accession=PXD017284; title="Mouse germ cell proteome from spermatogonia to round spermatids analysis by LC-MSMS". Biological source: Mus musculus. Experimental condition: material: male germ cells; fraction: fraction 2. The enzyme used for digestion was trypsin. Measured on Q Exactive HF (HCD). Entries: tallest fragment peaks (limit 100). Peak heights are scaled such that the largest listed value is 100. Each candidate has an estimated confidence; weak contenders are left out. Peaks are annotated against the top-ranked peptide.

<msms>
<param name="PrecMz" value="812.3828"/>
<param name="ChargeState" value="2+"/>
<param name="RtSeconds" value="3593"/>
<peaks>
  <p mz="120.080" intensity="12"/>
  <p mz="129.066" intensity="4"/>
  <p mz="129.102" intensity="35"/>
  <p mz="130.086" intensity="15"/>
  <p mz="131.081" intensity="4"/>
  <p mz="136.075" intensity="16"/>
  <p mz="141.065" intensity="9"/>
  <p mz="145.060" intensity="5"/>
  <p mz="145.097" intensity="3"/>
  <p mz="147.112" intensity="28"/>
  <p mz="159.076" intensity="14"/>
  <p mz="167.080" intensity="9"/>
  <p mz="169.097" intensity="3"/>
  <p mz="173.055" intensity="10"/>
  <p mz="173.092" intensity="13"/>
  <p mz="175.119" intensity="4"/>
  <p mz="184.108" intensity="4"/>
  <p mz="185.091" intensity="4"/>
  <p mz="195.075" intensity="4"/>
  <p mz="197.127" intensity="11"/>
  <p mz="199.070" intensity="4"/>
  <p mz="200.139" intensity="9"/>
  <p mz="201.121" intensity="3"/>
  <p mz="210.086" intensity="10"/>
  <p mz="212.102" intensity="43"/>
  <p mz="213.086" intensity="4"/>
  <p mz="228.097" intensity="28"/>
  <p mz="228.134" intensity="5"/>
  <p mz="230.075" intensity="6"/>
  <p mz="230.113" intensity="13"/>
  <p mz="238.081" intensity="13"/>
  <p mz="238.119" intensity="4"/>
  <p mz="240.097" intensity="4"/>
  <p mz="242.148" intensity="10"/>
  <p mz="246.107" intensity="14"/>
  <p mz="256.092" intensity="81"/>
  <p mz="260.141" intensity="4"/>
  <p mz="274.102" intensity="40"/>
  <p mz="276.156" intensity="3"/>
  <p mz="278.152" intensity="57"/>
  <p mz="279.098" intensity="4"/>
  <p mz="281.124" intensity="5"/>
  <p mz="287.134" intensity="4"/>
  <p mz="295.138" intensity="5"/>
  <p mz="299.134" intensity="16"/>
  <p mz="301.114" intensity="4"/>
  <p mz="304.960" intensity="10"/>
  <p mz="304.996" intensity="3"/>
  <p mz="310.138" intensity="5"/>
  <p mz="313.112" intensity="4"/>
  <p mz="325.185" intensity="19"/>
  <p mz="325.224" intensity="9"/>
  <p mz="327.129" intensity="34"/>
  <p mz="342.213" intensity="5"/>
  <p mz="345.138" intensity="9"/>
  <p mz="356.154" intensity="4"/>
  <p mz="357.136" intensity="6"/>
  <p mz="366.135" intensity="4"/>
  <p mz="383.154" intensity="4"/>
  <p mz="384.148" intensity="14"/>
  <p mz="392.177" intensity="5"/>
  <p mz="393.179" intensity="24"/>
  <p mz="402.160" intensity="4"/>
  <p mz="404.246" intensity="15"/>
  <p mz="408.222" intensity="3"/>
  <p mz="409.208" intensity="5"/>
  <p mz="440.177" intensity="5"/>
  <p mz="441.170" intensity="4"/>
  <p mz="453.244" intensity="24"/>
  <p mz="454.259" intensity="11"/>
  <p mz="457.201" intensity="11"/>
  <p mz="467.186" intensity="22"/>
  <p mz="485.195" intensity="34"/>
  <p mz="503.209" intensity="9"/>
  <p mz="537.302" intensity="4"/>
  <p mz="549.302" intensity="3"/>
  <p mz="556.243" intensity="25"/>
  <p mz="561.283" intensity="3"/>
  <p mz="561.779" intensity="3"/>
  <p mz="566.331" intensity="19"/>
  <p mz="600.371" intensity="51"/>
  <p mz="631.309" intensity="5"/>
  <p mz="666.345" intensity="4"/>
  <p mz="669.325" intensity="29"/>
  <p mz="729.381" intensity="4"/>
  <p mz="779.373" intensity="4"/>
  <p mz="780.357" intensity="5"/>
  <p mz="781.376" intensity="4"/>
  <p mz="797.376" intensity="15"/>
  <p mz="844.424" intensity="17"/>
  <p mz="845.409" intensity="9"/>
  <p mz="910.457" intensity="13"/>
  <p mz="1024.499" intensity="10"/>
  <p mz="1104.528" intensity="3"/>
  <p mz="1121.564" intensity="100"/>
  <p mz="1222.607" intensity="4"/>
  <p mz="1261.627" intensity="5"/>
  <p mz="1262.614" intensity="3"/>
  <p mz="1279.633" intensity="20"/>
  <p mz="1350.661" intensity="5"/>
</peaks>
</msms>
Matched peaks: 147.112 [y1], 278.152 [y2], 393.179 [y3], 556.243 [y4], 669.325 [y5], 797.376 [y6], 910.457 [y7], 1024.499 [y8], 1121.564 [y9], 561.283 [y9²⁺], 1222.607 [y10], 1279.633 [y11], 1350.661 [y12], 173.055 [b2], 274.102 [b3], 345.138 [b4], 402.160 [b5], 503.209 [b6], 129.102 [y1-H2O], 130.086 [y1-NH3], 260.141 [y2-H2O], 779.373 [y6-H2O], 780.357 [y6-NH3], 1104.528 [y9-NH3], 1261.627 [y11-H2O], 1262.614 [y11-NH3], 631.309 [y11-H2O²⁺], 256.092 [b3-H2O], 327.129 [b4-H2O], 384.148 [b5-H2O], 485.195 [b6-H2O], 145.060 [a2], 246.107 [a3], 129.066 [internal-AG], 131.081 [internal-GT-CO], 141.065 [internal-GT-H2O], 145.097 [internal-TA-CO], 159.076 [internal-GT], 173.092 [internal-TA], 184.108 [internal-PN-CO], 200.139 [internal-NL-CO], 212.102 [internal-PN], 228.134 [internal-NL], 230.113 [internal-GTA], 242.148 [internal-LQ], 279.098 [internal-YD], 287.134 [internal-GTAG], 325.185 [internal-PNL], 392.177 [internal-LYD], 453.244 [internal-PNLQ], 566.331 [internal-PNLQL], 136.075 [imm Y]
Possible identities: {"DGTAGTPNLQLYDMK": "99%"}
Elemental formula: C69H110N18O25S
Error: -6.1 ppm
Backbone bonds with an ion: 13 of 14
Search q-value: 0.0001
Protein: Eukaryotic translation initiation factor 2A (Eif2a, Q8BJW6)
Taxon: Mus musculus
Measured neutral mass: 1622.751 Da
Order not shown by the fragments: D1-G2